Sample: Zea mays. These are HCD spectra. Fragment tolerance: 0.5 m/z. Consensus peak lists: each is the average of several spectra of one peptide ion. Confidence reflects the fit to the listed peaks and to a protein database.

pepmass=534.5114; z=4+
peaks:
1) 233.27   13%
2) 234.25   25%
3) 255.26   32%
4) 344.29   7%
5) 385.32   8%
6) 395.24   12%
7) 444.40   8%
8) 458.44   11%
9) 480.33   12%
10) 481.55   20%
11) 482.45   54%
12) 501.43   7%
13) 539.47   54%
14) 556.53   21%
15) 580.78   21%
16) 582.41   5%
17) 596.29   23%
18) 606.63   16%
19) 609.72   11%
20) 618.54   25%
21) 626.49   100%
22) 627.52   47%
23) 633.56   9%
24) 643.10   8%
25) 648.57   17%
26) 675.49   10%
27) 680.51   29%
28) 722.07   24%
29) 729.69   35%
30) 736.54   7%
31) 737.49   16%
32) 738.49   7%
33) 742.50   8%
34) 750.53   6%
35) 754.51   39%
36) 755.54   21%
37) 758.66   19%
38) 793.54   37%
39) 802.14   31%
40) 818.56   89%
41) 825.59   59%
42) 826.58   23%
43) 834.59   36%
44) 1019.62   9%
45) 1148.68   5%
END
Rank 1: AFLHSHFM(ox)EGHAQSGPIPR, 99%
Theoretical neutral mass: 2134.0167 Da | Explained intensity: 58% | Order not fixed by the main ion series: A1-H6, G10-H11, I17-R19
Explained peaks: 255.26 y2-NH3; 385.32 y3; 482.45 y4; 501.43 y10-H2O++; 539.47 y5; 556.53 b5 or y15+++; 626.49 y6; 627.52 y6 iso1; 648.57 y12++; 675.49 b6-H2O; 722.07 y13++; 736.54 y7-H2O; 737.49 y7-NH3; 738.49 y7-NH3 iso1; 754.51 y7; 818.56 b15-H2O++; 825.59 y8; 826.58 y8 iso1; 1019.62 y10; 1148.68 y11